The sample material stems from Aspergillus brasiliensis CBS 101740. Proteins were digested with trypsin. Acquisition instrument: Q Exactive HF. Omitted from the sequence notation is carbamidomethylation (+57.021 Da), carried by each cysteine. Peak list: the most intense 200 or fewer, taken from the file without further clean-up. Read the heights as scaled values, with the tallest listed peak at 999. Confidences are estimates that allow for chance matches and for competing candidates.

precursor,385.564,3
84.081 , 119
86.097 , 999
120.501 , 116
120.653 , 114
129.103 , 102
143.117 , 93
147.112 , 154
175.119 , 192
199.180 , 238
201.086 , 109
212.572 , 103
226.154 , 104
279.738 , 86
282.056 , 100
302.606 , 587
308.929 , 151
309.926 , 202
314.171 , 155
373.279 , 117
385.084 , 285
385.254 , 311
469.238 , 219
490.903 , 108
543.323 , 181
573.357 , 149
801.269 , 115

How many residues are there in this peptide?
Peptide length = 10 residues.

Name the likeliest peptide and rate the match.
KPNEIAELIK
Reliability: 0.99
Runners-up: -

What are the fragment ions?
{"84.081": "K-NH3 immonium", "86.097": "L/I immonium", "129.103": "y1-H2O+", "147.112": "y1+", "226.154": "b2+", "314.171": "internal EIA", "373.279": "y3+", "469.238": "b4+", "573.357": "y5+"}